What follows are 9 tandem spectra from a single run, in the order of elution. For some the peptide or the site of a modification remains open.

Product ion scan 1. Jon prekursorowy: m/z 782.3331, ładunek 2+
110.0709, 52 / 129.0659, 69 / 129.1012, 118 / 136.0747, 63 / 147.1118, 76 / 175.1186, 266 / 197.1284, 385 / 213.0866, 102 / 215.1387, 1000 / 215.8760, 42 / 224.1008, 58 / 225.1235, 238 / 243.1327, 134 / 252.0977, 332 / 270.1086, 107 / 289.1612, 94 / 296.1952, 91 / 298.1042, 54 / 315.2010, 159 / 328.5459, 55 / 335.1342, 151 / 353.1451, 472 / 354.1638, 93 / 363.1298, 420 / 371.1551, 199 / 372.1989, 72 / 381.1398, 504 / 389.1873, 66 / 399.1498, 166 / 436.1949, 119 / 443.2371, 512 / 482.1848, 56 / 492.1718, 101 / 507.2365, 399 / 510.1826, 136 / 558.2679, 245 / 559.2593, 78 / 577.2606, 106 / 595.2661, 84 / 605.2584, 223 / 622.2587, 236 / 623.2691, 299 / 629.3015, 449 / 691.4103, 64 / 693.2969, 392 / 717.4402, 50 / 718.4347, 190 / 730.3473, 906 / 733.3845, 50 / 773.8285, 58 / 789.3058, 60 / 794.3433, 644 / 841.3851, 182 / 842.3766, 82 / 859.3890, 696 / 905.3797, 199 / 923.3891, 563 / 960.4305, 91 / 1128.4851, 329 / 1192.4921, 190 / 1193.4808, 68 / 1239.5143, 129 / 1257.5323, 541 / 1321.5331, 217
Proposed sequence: ELED(-h2o)ATETADAM(ox)NR, weak; ELEDAT(-h2o)ETADAM(ox)NR, very weak
Annotation (best match): 175.1186 [y1]; 215.1387 [a2]; 225.1235 [b2-H2O]; 243.1327 [b2]; 252.0977 [internal D(-h2o)AT-H2O]; 270.1086 [internal D(-h2o)AT]; 289.1612 [y2]; 298.1042 [internal ED(-h2o)A]; 354.1638 [b3-H2O]; 372.1989 [y3-CH4SO]; 399.1498 [internal ED(-h2o)AT]; 436.1949 [y3]; 443.2371 [y4-CH4SO]; 507.2365 [y4]; 622.2587 [y5]; 623.2691 [b6-H2O]; 629.3015 [y6-CH4SO]; 693.2969 [y6]; 730.3473 [y7-CH4SO]; 773.8285 [p-NH3++]; 794.3433 [y7]; 859.3890 [y8-CH4SO]; 905.3797 [y8-H2O]; 923.3891 [y8]; 960.4305 [y9-CH4SO]; 1128.4851 [b11]; 1192.4921 [y11]; 1257.5323 [y12-CH4SO]; 1321.5331 [y12]

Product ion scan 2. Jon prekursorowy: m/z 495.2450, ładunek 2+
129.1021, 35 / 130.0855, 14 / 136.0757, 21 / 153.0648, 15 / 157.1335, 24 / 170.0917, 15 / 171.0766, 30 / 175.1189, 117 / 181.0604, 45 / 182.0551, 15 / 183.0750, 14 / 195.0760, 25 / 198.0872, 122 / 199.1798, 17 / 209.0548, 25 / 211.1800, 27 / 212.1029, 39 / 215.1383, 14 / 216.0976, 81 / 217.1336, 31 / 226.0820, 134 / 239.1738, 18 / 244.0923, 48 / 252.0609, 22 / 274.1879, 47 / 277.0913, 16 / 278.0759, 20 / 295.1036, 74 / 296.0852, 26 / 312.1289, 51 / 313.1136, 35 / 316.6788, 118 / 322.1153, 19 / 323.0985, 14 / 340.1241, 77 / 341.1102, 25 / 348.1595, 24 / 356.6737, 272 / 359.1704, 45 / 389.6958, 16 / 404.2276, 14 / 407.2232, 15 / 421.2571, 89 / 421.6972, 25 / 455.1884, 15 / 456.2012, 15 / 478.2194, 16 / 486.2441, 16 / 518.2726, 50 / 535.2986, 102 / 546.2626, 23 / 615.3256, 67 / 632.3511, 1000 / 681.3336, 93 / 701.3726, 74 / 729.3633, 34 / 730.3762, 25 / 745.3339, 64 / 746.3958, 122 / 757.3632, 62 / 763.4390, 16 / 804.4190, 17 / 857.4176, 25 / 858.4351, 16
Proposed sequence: (fo)-NTNPNFVR, moderate; NT(fo)NPNFVR, very weak
Annotation (best match): 175.1189 [y1]; 212.1029 [internal NP]; 216.0976 [a2]; 226.0820 [b2-H2O]; 244.0923 [b2]; 274.1879 [y2]; 316.6788 [y5++]; 340.1241 [b3-H2O]; 341.1102 [b3-NH3]; 359.1704 [internal PNF]; 404.2276 [y3-NH3]; 421.2571 [y3]; 455.1884 [b4]; 486.2441 [p-H2O++]; 518.2726 [y4-NH3]; 535.2986 [y4]; 615.3256 [y5-NH3]; 632.3511 [y5]; 729.3633 [y6-NH3]; 746.3958 [y6]

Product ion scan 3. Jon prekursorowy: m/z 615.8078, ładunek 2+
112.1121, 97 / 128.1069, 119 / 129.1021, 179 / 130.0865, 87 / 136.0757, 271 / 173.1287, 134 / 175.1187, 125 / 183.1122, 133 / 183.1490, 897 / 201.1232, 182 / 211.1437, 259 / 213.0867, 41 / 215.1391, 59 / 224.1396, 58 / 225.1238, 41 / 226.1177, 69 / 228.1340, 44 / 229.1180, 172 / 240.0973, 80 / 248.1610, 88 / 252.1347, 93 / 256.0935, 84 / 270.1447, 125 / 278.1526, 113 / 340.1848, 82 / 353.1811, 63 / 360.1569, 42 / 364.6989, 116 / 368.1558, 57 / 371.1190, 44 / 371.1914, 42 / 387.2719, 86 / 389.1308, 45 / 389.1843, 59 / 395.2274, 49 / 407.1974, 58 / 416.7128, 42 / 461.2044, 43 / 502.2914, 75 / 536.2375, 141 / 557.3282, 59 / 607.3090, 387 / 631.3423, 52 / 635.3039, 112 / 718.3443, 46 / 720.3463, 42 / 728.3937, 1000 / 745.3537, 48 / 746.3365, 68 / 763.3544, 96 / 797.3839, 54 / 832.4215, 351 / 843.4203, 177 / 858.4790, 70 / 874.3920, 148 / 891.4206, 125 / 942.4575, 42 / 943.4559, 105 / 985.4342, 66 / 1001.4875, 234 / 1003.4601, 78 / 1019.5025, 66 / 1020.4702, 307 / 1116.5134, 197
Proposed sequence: (+26)-ALEQQVEEMK, strong
Error: +3.9 ppm
Annotation: 129.1021 [y1-H2O]; 130.0865 [y1-NH3]; 183.1490 [a2]; 211.1437 [b2]; 278.1526 [y2]; 340.1848 [b3]; 353.1811 [internal LEQ-H2O]; 371.1914 [internal LEQ]; 389.1843 [y3-H2O]; 407.1974 [y3]; 536.2375 [y4]; 635.3039 [y5]; 745.3537 [y6-H2O]; 746.3365 [y6-NH3]; 763.3544 [y6]; 874.3920 [y7-NH3]; 891.4206 [y7]; 1020.4702 [y8]; 1116.5134 [y9-NH3]

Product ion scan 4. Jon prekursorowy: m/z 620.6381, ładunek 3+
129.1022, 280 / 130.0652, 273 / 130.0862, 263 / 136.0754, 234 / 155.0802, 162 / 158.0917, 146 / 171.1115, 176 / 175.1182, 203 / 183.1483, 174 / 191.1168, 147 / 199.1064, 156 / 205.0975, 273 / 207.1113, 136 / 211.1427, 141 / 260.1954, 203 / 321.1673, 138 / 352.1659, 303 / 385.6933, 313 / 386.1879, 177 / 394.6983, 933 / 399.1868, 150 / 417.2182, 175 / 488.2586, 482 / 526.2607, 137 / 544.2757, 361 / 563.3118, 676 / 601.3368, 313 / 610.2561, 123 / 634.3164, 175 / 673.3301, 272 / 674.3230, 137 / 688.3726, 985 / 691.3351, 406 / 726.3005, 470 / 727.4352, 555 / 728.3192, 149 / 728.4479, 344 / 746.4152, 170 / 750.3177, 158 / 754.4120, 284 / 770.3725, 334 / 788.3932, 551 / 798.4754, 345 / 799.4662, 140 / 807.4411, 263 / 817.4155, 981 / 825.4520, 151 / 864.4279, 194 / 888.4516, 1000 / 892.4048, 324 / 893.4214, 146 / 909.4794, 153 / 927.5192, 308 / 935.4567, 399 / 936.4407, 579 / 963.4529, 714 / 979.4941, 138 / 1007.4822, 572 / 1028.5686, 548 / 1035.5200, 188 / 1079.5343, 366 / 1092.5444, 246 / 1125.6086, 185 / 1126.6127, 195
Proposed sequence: VEAAAEAGAQ(deam)ASTREGNPK isolated at M+2, weak; VEAAAEAGAQASTREGNPK isolated at M+3, very weak
Annotation (best match): 129.1022 [y1-H2O]; 130.0862 [y1-NH3]; 526.2607 [y5-H2O]; 544.2757 [y5]; 770.3725 [b9]; 888.4516 [y8]

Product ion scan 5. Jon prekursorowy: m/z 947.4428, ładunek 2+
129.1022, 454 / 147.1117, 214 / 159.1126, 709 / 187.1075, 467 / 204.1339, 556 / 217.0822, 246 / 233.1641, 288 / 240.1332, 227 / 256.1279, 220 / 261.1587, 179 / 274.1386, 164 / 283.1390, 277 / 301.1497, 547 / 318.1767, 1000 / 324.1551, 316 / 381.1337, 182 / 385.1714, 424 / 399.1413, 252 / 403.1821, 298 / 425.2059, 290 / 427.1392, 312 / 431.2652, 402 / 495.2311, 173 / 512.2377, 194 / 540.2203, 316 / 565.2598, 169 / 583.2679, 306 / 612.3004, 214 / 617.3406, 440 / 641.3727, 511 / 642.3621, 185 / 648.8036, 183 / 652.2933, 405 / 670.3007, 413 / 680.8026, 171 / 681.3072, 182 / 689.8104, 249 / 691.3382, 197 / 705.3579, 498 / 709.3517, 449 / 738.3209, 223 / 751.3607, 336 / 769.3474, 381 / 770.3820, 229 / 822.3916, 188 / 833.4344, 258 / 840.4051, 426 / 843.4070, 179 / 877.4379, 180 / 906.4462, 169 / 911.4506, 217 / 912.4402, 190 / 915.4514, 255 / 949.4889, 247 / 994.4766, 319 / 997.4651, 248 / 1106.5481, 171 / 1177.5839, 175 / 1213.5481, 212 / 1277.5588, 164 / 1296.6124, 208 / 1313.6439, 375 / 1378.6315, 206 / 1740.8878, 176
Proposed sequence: SVSELPIM(ox)HQDWLNGK + an aluminium ion in place of three protons (+23.958 Da) (site open), strong
Annotation: 129.1022 [y1-H2O]; 147.1117 [y1]; 159.1126 [a2]; 187.1075 [b2]; 204.1339 [y2]; 256.1279 [b3-H2O]; 274.1386 [b3]; 301.1497 [y3-NH3]; 318.1767 [y3]; 399.1413 [a4]; 427.1392 [b4]; 431.2652 [y4]; 540.2203 [b5]; 617.3406 [y5]; 738.3209 [internal PIM(ox)HQD]; 843.4070 [y7-NH3]; 1213.5481 [b11-CH4SO]

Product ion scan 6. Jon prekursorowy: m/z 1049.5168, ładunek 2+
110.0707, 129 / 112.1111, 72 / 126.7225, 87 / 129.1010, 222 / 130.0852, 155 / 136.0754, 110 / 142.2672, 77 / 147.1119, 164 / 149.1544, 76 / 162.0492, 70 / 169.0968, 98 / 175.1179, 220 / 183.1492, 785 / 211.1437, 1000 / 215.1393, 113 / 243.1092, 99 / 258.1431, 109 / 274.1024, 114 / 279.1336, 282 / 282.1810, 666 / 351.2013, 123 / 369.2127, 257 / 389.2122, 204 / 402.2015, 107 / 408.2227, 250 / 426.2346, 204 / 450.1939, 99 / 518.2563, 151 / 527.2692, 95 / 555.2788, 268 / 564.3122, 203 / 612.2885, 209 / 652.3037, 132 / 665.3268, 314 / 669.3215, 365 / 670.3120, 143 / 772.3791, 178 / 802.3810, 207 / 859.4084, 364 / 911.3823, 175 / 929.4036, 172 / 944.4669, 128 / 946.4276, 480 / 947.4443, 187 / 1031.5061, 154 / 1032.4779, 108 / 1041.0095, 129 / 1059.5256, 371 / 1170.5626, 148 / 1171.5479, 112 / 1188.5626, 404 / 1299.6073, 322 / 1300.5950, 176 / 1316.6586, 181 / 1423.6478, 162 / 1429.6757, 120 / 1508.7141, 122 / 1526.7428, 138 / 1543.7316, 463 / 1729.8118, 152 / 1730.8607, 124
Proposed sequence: (+26)-LAASGEGGLQELSGHFENQK, strong
Error: +3.0 ppm
Annotation: 110.0707 [immonium H]; 112.1111 [a1]; 129.1010 [y1-H2O]; 130.0852 [y1-NH3]; 147.1119 [y1]; 183.1492 [a2]; 211.1437 [b2]; 243.1092 [internal NQ]; 258.1431 [y2-NH3]; 274.1024 [internal SGE]; 282.1810 [b3]; 351.2013 [b4-H2O]; 369.2127 [b4]; 389.2122 [y3]; 408.2227 [b5-H2O]; 426.2346 [b5]; 518.2563 [y4]; 555.2788 [b6]; 612.2885 [b7]; 665.3268 [y5]; 669.3215 [b8]; 772.3791 [y14++]; 802.3810 [y6]; 859.4084 [y7]; 929.4036 [y8-NH3]; 946.4276 [y8]; 1041.0095 [p-NH3++]; 1059.5256 [y9]; 1170.5626 [y10-H2O]; 1171.5479 [y10-NH3]; 1188.5626 [y10]; 1299.6073 [y11-NH3]; 1526.7428 [y14-NH3]; 1543.7316 [y14]; 1729.8118 [y16]

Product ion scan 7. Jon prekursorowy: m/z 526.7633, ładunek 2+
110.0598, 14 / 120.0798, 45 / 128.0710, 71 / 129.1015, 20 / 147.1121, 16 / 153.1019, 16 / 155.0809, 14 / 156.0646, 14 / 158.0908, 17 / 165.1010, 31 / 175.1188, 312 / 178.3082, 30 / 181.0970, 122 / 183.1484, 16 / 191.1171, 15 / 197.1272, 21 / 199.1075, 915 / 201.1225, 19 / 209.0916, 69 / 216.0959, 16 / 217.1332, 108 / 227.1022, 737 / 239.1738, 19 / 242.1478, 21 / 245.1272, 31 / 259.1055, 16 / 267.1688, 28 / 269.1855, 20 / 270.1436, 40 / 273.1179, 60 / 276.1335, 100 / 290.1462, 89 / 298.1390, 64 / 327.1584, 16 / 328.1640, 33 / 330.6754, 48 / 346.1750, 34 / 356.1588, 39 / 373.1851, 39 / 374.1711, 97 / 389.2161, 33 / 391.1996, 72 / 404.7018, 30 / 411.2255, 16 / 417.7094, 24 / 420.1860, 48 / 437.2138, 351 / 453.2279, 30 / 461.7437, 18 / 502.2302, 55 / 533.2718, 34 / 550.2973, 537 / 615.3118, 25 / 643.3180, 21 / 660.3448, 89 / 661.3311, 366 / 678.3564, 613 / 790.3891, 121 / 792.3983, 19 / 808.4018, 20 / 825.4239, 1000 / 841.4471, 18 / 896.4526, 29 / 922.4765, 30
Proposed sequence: QYQQLESR isolated at M+1, weak; KDFYHWR isolated at M+1, very weak
Annotation (best match): 158.0908 [y1-NH3]; 175.1188 [y1]; 245.1272 [y2-NH3]; 373.1851 [y3-H2O]; 374.1711 [y3-NH3]; 391.1996 [y3]; 420.1860 [b3]; 453.2279 [y7-H2O++]; 615.3118 [y5-NH3]; 643.3180 [b5-H2O]; 661.3311 [b5]

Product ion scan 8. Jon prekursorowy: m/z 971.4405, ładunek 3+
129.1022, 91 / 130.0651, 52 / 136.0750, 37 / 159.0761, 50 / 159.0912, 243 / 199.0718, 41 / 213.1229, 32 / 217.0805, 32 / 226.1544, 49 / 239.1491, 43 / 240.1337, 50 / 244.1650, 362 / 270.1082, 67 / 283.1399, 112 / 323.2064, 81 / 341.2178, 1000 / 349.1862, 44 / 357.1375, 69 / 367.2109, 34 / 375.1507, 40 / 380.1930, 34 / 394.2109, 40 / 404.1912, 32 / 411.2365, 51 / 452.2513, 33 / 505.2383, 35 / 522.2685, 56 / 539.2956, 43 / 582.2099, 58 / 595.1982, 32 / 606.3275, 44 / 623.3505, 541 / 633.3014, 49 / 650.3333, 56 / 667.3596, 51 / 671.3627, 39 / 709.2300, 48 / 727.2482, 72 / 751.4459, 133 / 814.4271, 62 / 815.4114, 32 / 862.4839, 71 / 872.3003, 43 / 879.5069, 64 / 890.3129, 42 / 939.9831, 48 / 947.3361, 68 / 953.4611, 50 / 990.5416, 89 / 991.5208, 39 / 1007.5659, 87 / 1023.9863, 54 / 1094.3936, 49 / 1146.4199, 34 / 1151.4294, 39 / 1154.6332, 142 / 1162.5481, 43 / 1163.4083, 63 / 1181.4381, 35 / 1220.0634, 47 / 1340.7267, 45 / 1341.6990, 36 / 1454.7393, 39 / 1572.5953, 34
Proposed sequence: ASESVDS(fo)YGNSFM(ox)HWYQQKPGQPPK, very weak; ASESVDSYGNS(fo)FM(ox)HWYQQKPGQPPK, very weak
Annotation (best match): 129.1022 [y1-H2O]; 136.0750 [immonium Y]; 159.0761 [b2]; 159.0912 [immonium W]; 199.0718 [internal SE-H2O]; 217.0805 [internal SE]; 226.1544 [y2-H2O]; 244.1650 [y2]; 270.1082 [b3-H2O]; 283.1399 [internal PGQ]; 323.2064 [y3-H2O]; 341.2178 [y3]; 357.1375 [b4-H2O]; 375.1507 [b4]; 380.1930 [internal PGQP]; 411.2365 [internal QKPG]; 452.2513 [y4-NH3]; 606.3275 [y6-NH3]; 623.3505 [y6]; 751.4459 [y7]; 862.4839 [y8-NH3]; 879.5069 [y8]; 990.5416 [y9-NH3]; 1007.5659 [y9]

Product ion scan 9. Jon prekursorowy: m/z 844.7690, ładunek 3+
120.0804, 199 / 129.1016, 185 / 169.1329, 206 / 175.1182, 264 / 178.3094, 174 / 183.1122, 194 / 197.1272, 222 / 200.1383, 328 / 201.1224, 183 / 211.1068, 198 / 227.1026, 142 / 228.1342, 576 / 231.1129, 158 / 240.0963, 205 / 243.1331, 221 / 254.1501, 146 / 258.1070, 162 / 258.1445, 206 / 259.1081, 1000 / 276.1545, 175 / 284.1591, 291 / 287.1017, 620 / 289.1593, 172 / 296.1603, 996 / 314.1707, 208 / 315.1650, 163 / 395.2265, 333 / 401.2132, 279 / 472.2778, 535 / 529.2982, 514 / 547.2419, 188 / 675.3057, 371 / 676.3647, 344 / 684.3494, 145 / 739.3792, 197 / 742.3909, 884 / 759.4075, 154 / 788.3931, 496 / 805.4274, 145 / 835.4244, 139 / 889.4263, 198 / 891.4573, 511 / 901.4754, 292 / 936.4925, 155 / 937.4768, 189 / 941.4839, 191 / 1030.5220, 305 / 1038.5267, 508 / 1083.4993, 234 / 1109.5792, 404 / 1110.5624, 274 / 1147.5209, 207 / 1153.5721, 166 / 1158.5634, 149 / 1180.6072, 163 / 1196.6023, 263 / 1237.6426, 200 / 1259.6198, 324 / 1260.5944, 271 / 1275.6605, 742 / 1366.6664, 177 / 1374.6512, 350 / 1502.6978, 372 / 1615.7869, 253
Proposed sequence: NLSPVVSNELLEQAFSQFGPVEK, strong
Chemical formula: C114H178N28O37
Error: -2.2 ppm
Annotation: 120.0804 [immonium F]; 129.1016 [y1-H2O]; 200.1383 [a2]; 211.1068 [b2-NH3]; 228.1342 [b2]; 254.1501 [internal GPV]; 258.1445 [y2-H2O]; 276.1545 [y2]; 284.1591 [internal SPV]; 315.1650 [b3]; 472.2778 [y4]; 529.2982 [y5]; 676.3647 [y6]; 891.4573 [y8]; 1038.5267 [y9]; 1109.5792 [y10]; 1366.6664 [y12]

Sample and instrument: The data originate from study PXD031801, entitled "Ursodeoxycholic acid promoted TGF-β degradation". organism=Mus musculus. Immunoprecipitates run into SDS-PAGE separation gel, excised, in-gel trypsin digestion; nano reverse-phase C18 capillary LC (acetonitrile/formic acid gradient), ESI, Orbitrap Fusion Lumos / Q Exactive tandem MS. Protease used: trypsin. Tandem mass spectra were obtained on Orbitrap Fusion Lumos by means of HCD fragmentation.